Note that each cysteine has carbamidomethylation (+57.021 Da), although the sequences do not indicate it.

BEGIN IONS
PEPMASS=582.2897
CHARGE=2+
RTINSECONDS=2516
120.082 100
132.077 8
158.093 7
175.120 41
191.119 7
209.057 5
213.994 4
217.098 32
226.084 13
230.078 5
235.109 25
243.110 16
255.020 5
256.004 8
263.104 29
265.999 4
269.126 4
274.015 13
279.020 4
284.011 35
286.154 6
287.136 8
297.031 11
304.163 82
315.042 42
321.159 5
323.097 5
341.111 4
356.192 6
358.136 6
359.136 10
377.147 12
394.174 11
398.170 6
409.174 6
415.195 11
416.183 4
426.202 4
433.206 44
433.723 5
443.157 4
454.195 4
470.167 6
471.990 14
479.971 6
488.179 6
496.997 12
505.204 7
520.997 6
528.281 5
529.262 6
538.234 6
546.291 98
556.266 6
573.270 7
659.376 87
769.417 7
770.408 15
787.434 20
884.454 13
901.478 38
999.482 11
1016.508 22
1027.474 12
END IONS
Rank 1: FDNQLLEER [0.99]
Chemical formula: C50H78N14O18
Monoisotopic mass: 1162.5619 Da
Source protein: PWWP domain-containing DNA repair factor 3A (PWWP3A, Q2TAK8)
Protein positions: 697-705
Organism: Homo sapiens
Neutral mass: 1162.565 Da
Residues the ladder does not order: none
Peak labels: 120.082 is immonium F; 158.093 is y1-NH3; 175.120 is y1; 230.078 is int DN; 235.109 is a2; 243.110 is int NQ; 263.104 is b2; 286.154 is y2-H2O; 287.136 is y2-NH3; 304.163 is y2; 356.192 is int NQL; 358.136 is int DNQ; 359.136 is b3-H2O; 377.147 is b3; 415.195 is y3-H2O; 416.183 is y3-NH3; 433.206 is y3; 488.179 is b4-NH3; 505.204 is b4; 528.281 is y4-H2O; 529.262 is y4-NH3; 546.291 is y4; 659.376 is y5; 769.417 is y6-H2O; 770.408 is y6-NH3; 787.434 is y6; 884.454 is y7-NH3; 901.478 is y7; 999.482 is y8-NH3; 1016.508 is y8

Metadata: The specimen is from Homo sapiens. Which fragmentation method? HCD.